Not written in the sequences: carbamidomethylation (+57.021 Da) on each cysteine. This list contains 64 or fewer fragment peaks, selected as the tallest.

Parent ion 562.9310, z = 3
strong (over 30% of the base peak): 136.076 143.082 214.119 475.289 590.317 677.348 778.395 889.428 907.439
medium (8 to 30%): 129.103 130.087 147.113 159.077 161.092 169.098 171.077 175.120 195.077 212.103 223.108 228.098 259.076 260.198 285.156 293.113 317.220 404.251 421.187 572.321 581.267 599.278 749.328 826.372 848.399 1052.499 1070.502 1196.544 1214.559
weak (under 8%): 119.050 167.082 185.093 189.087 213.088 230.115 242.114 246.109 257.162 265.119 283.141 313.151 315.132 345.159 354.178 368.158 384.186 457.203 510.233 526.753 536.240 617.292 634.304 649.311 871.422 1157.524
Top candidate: AAAASTGSYETSDASGLK 99%
Modifications: none; Elemental formula: C69H111N19O30; Calculated monoisotopic mass: 1685.7744 Da; Error: -1.9 ppm; Share of listed intensity explained: 77%; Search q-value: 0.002; Observed mass: 1685.771 Da
Peak assignments:
y1-H2O 129.103
y1-NH3 130.087
immonium Y 136.076
b2 143.082
y1 147.113
int(AS) 159.077
int(ST-CO) 161.092
int(ST-H2O) 171.077
int(ST) 189.087
int(AAS-H2O) 212.103
b3 214.119
int(STG-H2O) 228.098
int(AAS) 230.115
int(STG) 246.109
a4 257.162
y2 260.198
int(YE-CO) 265.119
b4 285.156
int(YE) 293.113
y3 317.220
b5-H2O 354.178
y4 404.251
y5 475.289
y10-H2O²⁺ 526.753
y6 590.317
b8-H2O 599.278
b8 617.292
y7 677.348
y8 778.395
y9-H2O 889.428
y9 907.439
y10-H2O 1052.499
y10 1070.502
y12-H2O 1196.544
y12 1214.559

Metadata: Sample: Fusarium graminearum. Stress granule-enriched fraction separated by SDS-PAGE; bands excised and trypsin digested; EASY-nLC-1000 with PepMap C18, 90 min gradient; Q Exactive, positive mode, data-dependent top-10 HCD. Sample details: extract: stress granule-enriched fraction. The peptides come from proteins digested with trypsin. Instrument = Q Exactive.